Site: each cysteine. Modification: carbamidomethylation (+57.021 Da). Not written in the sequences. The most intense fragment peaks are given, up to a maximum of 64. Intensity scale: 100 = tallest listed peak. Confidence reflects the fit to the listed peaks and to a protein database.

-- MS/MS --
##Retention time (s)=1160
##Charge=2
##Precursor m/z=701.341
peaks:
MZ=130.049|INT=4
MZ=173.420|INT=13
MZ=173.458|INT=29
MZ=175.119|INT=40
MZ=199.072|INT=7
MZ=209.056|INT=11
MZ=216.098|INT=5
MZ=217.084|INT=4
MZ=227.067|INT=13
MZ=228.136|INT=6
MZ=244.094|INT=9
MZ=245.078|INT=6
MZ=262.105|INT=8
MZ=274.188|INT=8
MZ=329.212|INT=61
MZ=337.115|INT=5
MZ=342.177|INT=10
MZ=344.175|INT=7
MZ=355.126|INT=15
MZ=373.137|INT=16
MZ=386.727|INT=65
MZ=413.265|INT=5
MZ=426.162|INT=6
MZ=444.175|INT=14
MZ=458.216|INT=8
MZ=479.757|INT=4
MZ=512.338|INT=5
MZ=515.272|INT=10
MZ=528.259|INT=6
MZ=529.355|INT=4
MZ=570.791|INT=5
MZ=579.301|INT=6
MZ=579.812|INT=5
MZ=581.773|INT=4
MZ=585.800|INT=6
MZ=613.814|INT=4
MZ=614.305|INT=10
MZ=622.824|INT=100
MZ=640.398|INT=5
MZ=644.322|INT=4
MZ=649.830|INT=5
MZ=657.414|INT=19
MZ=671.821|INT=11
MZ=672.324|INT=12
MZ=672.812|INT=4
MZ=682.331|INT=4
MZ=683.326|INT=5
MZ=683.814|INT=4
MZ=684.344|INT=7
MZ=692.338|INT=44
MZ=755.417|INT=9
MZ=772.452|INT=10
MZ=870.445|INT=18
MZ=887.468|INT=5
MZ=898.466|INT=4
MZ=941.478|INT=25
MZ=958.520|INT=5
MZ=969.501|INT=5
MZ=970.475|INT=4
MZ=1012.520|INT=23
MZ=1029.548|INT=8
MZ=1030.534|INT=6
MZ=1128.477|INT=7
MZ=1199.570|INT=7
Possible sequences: {"[+42.0106]-DSQAADDQVRVR": "fairly confident, 85%"}
Chemical formula: C55H92N20O23
Calculated mass: 1400.6644 Da
Bonds covered: 10 of 11
Protein's organism: Fusobacterium nucleatum
Observed mass: 1400.667 Da
Order not fixed by the main ion series: V9-R10
Peaks accounted for:
mz,ion
130.049,a1+
175.119,y1+
216.098,internal SQ
217.084,a2+
227.067,b2-H2O+
228.136,internal QV
244.094,internal DQ
245.078,b2+
274.188,y2+
355.126,b3-H2O+
373.137,b3+
386.727,y6++
413.265,y3-NH3+
426.162,b4-H2O+
444.175,b4+
479.757,y8++
512.338,y4-NH3+
515.272,y9++
529.355,y4+
570.791,y10-NH3++
579.301,y10++
613.814,y11-H2O++
614.305,y11-NH3++
622.824,y11++
640.398,y5-NH3+
657.414,y5+
692.338,prec-H2O++
755.417,y6-NH3+
772.452,y6+
870.445,y7-NH3+
887.468,y7+
941.478,y8-NH3+
958.520,y8+
1012.520,y9-NH3+
1029.548,y9+
1128.477,b10+

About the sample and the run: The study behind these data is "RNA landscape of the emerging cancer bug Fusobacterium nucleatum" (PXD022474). The sample was prepared from Fusobacterium nucleatum subsp. nucleatum ATCC 23726. The sample: strain: ATCC 23726. Protease for the digest: trypsin. Fragmentation was carried out by HCD, with Orbitrap Fusion as the instrument.